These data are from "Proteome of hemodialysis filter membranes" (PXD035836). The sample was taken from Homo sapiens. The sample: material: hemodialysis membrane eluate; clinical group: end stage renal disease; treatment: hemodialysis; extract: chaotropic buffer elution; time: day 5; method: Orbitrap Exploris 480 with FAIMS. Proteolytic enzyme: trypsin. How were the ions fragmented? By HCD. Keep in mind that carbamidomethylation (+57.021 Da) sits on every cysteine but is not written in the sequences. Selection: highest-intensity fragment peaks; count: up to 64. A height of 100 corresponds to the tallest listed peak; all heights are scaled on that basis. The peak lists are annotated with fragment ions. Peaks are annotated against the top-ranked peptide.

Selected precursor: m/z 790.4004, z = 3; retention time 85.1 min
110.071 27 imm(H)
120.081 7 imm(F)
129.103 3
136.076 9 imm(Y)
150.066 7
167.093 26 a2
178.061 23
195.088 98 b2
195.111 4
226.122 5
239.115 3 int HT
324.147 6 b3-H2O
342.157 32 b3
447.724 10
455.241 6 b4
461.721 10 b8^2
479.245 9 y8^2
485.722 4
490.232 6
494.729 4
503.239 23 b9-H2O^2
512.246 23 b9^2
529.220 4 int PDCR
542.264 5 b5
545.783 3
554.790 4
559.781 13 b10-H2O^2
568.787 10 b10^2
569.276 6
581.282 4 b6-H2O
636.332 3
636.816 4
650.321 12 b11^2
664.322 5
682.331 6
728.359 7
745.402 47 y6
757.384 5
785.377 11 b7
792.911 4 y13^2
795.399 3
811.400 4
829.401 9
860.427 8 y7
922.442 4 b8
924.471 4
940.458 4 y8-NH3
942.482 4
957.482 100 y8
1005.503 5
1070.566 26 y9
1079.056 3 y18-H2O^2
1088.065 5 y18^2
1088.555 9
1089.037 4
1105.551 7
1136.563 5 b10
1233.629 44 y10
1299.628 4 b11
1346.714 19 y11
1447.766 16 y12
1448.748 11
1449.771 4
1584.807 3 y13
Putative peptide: GHFLSGWHTIYLPDCRPLTV - confident, 99%
Modified residues: only the fixed ones | Formula: C110H161N29O28S | Calculated mass: 2368.1787 Da | Error: +0.3 ppm | Bonds covered: 12 of 19 | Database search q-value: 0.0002 | Taxon: Homo sapiens | Order not fixed by the main ion series: G1-H2, G6-W7, C15-V20